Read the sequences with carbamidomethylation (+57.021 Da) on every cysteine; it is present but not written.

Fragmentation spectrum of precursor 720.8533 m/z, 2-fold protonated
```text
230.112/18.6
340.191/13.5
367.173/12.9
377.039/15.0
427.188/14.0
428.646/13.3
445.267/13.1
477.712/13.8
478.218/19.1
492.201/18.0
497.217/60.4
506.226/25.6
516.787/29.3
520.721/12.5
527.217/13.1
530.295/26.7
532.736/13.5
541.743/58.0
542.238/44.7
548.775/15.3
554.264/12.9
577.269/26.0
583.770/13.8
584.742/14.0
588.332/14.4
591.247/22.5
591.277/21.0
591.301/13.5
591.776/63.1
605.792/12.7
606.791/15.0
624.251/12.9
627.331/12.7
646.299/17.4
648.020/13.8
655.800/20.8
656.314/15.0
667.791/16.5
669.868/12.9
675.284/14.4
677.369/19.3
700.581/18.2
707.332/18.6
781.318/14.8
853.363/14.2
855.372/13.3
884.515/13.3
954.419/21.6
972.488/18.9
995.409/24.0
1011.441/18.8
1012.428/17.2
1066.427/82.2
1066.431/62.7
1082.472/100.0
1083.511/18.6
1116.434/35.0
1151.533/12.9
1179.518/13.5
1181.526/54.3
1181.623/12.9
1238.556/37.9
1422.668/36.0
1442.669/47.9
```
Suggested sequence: DAHPMAVMTGAVGAL
Certainty: 45%
Runners-up: something else, 55%
Neutral mass: 1439.692 Da
Fragment ions: 230.112 = int(TGA), 427.188 = b8^2+, 477.712 = b9^2+, 497.217 = b10-H2O^2+, 506.226 = b10^2+, 532.736 = b11-H2O^2+, 541.743 = b11^2+, 588.332 = y7, 591.277 = b12^2+, 646.299 = b14-H2O^2+, 853.363 = b8, 954.419 = b9, 1011.441 = b10, 1082.472 = b11, 1181.526 = b12, 1238.556 = b13

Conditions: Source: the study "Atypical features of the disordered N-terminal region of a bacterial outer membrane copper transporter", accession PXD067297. The sample is from Caulobacter vibrioides NA1000. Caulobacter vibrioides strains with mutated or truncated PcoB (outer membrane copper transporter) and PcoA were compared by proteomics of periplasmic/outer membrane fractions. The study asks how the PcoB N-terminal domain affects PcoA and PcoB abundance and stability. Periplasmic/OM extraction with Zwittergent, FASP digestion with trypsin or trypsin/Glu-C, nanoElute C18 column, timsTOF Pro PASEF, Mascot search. Sample conditions: strain: NA1000; medium: PYE. The protease here was trypsin. The instrument in this experiment was timsTOF Pro.